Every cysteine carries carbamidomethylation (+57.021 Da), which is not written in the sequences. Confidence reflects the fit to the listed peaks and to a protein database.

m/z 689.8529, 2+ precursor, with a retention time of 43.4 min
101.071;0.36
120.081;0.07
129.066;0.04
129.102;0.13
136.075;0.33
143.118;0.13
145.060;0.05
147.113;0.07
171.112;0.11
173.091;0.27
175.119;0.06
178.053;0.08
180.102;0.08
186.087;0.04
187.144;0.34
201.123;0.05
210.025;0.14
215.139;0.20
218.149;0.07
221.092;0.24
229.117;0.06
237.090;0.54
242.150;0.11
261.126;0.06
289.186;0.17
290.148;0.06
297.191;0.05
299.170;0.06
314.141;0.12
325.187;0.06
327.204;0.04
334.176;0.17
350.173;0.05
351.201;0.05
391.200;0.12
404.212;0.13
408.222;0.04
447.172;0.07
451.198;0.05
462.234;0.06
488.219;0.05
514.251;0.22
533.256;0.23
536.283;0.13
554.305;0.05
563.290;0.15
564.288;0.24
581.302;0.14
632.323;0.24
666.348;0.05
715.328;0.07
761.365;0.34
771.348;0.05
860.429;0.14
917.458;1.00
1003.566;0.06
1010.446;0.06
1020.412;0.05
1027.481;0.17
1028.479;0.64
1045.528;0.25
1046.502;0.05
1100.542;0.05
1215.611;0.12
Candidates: {"YGIQGVEVEDAAK": "90%"}
Modifications: none | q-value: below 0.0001 | Taxon: Amycolatopsis mediterranei
Peak labels: [(101.07, "immonium Q"), (129.10, "y1-H2O"), (136.08, "immonium Y"), (143.12, "int(GI-CO)"), (147.11, "y1"), (171.11, "int(GI)"), (186.09, "int(QG)"), (201.12, "y2-NH3"), (218.15, "y2"), (221.09, "b2"), (229.12, "int(VE)"), (242.15, "int(IQ)"), (289.19, "y3"), (299.17, "int(GIQ)"), (334.18, "b3"), (404.21, "y4"), (462.23, "b4"), (514.25, "y10-H2O^2"), (533.26, "y5"), (632.32, "y6"), (761.37, "y7"), (860.43, "y8"), (917.46, "y9"), (1028.48, "y10-NH3"), (1215.61, "y12")]

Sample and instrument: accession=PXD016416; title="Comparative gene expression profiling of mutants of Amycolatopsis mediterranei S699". Biological source: Amycolatopsis mediterranei S699. Experimental condition: material: cells. Peptides were generated by digestion with trypsin. Acquisition was done on Q Exactive.